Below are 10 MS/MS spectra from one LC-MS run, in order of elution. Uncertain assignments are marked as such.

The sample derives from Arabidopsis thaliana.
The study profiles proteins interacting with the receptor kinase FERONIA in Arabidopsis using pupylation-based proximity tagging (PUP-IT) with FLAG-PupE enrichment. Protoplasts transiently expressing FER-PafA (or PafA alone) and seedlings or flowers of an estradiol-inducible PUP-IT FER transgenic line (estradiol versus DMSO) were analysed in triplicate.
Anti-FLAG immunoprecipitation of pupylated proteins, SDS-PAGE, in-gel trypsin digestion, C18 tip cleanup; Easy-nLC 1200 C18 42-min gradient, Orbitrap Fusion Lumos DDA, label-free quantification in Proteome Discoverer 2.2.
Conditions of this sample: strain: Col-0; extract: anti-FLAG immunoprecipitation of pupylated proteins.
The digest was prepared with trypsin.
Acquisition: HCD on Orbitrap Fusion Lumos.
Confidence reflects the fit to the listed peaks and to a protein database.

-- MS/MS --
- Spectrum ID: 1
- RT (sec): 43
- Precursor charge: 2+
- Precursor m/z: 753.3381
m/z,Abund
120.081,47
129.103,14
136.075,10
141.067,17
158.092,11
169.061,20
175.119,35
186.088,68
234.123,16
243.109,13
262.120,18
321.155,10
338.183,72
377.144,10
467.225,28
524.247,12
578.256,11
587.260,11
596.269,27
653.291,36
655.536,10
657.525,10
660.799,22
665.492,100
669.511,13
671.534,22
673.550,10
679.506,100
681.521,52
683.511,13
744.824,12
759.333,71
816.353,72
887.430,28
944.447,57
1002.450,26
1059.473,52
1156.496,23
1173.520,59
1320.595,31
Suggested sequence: ANFND(cam)KYEEYR
Assignment confidence: less likely
Runners-up: ANFNDK(cam)YEEYR (less likely); ANFNDKYEE(cam)YR (less likely); ANFNDKYE(cam)EYR (less likely)
The fragments leave the site open.
Annotation, taking the likeliest candidate: y2 = 338.183, y5 = 759.333, b2 = 186.088, y8 = 1173.520, y7 = 1059.473, imm. F = 120.081, y1 = 175.119, y9 = 1320.595, y3 = 467.225, y6 = 887.430, y4 = 596.269, y8-NH3 = 1156.496, y9^2 = 660.799, b2-NH3 = 169.061, internal NF = 262.120, internal NF-CO = 234.123, parent-NH3^2 = 744.824, y8^2 = 587.260, y4-H2O = 578.256, a2 = 158.092, imm. Y = 136.075, y2-NH3 = 321.155

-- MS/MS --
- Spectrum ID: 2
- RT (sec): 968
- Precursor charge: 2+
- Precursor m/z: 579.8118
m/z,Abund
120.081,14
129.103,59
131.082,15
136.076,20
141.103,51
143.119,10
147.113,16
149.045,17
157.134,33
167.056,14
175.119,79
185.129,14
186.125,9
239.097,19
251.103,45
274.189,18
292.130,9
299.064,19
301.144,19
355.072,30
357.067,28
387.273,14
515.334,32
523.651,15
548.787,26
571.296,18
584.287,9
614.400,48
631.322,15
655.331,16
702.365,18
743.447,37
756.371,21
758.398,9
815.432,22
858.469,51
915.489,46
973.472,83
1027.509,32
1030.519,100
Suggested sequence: KD(cam)DEVQIVR
Assignment confidence: about even
Runners-up: KDD(cam)EVQIVR (less likely)
The fragments leave the site open.
Annotation, taking the likeliest candidate: y8 = 1030.519, y1 = 175.119, y7 = 858.469, y5 = 614.400, y6 = 743.447, y4 = 515.334, y2 = 274.189, parent-NH3^2 = 571.296, y3 = 387.273

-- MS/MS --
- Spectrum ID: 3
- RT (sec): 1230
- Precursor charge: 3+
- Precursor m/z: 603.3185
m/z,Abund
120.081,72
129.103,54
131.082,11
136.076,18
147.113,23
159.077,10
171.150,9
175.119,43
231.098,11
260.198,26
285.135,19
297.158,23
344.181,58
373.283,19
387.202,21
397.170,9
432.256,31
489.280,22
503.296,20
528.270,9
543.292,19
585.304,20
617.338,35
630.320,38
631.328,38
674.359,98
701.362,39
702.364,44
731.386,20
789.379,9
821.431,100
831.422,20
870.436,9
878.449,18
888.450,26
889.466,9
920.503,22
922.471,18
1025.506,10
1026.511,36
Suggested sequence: SASSK(cam)PSSVVFGNAAVSR
Assignment confidence: less likely
Runners-up: (cam)-SASSKPSSVVFGNAAVSR (less likely)
The fragments leave the site open.
Annotation, taking the likeliest candidate: y8 = 821.431, y7 = 674.359, imm. F = 120.081, y1 = 175.119, y6 = 617.338, y4 = 432.256, b9 = 888.450, y9 = 920.503, y5 = 503.296, a2 = 131.082, b2 = 159.077, b9-H2O = 870.436, b8 = 789.379

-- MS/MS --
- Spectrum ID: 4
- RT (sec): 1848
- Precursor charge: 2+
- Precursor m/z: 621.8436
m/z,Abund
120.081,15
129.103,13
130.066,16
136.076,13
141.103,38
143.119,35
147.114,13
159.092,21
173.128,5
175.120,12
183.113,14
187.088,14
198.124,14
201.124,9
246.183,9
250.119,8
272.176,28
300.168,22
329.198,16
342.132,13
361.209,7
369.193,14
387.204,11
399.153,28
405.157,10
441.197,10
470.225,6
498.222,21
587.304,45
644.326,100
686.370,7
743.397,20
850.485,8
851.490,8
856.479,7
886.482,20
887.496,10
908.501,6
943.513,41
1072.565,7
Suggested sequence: LWSLVPE(cam)DVK
Assignment confidence: more likely than not
Runners-up: none
Annotation: y5 = 644.326, y8 = 943.513, internal PE(cam)D = 399.153, a2 = 272.176, b2 = 300.168, imm. W = 159.092, internal VPE(cam)D = 498.222, y6 = 743.397, b3-H2O = 369.193, internal SL-H2O = 183.113, y1 = 147.114, y1-H2O = 129.103, b3 = 387.204, y2 = 246.183, internal SL = 201.124, y7 = 856.479, y3 = 361.209, internal SL-CO = 173.128

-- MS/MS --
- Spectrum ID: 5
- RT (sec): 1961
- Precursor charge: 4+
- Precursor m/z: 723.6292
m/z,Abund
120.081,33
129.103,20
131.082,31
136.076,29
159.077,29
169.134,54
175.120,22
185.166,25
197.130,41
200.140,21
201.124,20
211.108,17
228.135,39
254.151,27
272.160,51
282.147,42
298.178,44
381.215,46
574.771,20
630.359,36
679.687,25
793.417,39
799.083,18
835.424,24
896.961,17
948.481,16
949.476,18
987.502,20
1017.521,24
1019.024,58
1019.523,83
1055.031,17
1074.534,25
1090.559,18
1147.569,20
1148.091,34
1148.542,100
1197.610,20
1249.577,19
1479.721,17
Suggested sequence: SAIVQVDAAPFKQWYLSH(cam)YGVELGR
Assignment confidence: about even
Runners-up: none
Annotation: y16^2 M+1 = 1019.523, y16^2 = 1019.024, b3 = 272.160, y7 = 793.417, y6 = 630.359, imm. F = 120.081, a2 = 131.082, imm. Y = 136.076, b2 = 159.077, b3-H2O = 254.151, y9 = 1074.534, y16^3 = 679.687, y1 = 175.120, y19^2 = 1147.569, y8 = 987.502, y14^2 = 896.961

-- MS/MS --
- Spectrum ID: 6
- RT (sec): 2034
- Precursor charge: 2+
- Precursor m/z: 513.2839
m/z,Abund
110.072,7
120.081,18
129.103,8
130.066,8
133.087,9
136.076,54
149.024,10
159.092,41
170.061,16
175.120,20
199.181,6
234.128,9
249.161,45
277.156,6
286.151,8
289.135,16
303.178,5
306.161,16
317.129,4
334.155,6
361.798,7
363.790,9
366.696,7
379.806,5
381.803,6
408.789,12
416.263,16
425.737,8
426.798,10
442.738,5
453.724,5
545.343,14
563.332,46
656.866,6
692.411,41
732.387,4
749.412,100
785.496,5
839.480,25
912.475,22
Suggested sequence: WFFTK(fo)LR
Assignment confidence: more likely than not
Runners-up: WFFT(fo)KLR (less likely)
The fragments leave the site open.
Annotation, taking the likeliest candidate: y5 = 692.411, imm. W = 159.092, y6 = 839.480, y1 = 175.120, imm. F = 120.081, a2 = 306.161, y4 = 545.343, b2 = 334.155

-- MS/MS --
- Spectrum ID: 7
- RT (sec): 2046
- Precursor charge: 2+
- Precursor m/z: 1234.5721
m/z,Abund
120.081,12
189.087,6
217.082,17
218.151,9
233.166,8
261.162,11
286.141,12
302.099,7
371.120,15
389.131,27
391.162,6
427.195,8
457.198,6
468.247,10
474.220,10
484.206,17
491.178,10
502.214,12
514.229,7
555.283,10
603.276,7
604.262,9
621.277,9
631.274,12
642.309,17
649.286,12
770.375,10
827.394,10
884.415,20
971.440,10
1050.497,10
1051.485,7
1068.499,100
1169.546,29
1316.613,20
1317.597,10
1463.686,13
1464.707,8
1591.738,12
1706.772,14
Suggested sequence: SEGDLFLN(deam)GAFFTPSGGGASSSYAK
Assignment confidence: highly likely
Runners-up: none
Annotation: y12 = 1068.499, y13 = 1169.546, b4 = 389.131, y10 = 884.415, y14 = 1316.613, y6 = 642.309, b2 = 217.082, b5-H2O = 484.206, b4-H2O = 371.120, y18 = 1706.772, y15 = 1463.686, b6-H2O = 631.274, imm. F = 120.081, internal GDL = 286.141, b6 = 649.286, b5 = 502.214, y17 = 1591.738, internal LF = 261.162, y8 = 770.375, y4 = 468.247, y11 = 971.440, y5 = 555.283, y12-H2O = 1050.497, y9 = 827.394, a5 = 474.220, y2 = 218.151, internal LF-CO = 233.166, internal PSGGGA = 427.195, internal EGD = 302.099, y12-NH3 = 1051.485, internal N(deam)GAF = 391.162, a2 = 189.087

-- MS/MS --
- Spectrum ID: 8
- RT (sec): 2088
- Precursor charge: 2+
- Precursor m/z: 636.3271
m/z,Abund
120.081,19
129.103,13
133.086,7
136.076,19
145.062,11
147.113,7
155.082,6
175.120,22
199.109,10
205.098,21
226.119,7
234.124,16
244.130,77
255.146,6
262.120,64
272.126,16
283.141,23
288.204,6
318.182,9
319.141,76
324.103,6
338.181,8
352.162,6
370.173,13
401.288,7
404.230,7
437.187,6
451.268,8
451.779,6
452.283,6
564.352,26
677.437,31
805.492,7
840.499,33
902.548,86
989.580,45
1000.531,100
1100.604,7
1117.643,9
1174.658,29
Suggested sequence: D(cam)VC(cam)YLYLLR
Assignment confidence: about even
Runners-up: (cam)-DVC(cam)YLYLLR (less likely)
The fragments leave the site open.
Annotation, taking the likeliest candidate: y7 = 1000.531, a2 = 244.130, y6 = 840.499, y5 = 677.437, y4 = 564.352, y1 = 175.120, imm. Y = 136.076, b2 = 272.126, a1 = 145.062, y3 = 401.288, internal C(cam)YL = 437.187, y2 = 288.204

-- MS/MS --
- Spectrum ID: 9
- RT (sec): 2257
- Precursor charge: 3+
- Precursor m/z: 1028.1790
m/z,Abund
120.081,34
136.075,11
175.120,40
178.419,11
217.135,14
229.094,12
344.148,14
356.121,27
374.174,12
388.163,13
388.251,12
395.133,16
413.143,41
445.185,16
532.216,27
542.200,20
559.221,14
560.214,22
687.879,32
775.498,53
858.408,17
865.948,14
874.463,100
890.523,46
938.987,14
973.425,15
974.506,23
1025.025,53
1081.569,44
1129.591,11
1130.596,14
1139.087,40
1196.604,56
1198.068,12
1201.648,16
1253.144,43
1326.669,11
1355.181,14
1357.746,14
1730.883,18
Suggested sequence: SGGGNGFIDDITAEPFEGVNVDDLFALRR selected as M+1
Assignment confidence: about even
Runners-up: SGGGN(deam)GFIDDITAEPFEGVNVDDLFALRR (less likely)
The 1 Da shift has two readings: isotope or deamidation.
Annotation, taking the likeliest candidate: y15^2 = 874.463, y21^2 = 1196.604, y6 = 775.498, y18^2 = 1025.025, y7 = 890.523, y19^2 = 1081.569, y22^2 = 1253.144, b6-NH3 = 413.143, y20^2 = 1139.087, y1 = 175.120, imm. F = 120.081, y12^2 = 687.879, b5-NH3 = 356.121, y17^2 = 974.506, b7-NH3 = 560.214, y15-NH3 = 1730.883, y10-NH3 = 1201.648, y16^2 = 938.987, b7-H2O = 559.221, y12-NH3 = 1357.746, y15-NH3^2 = 865.948, internal IDD = 344.148, y24^2 = 1355.181, internal EPF = 374.174, y6^2 = 388.251, internal GGN = 229.094, y23^2 = 1326.669

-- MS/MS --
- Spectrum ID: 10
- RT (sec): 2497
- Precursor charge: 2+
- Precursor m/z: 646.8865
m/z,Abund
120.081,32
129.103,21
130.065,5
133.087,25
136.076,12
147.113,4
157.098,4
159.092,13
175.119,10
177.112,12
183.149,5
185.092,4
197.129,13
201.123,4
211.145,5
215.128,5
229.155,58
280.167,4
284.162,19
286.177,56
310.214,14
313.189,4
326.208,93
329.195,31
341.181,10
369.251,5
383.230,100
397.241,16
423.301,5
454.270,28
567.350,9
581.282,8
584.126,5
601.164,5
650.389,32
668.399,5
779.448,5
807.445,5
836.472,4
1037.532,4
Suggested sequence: (cam)-SPVIITWLPPL
Assignment confidence: about even
Runners-up: none
Annotation: y3 = 326.208, y2 = 229.155, b6-H2O = 650.389, b4 = 454.270, internal PVI = 310.214, imm. W = 159.092, b3 = 341.181, b5 = 567.350, y2-H2O = 211.145, internal PVII = 423.301, b6 = 668.399, b7-H2O = 836.472, a3 = 313.189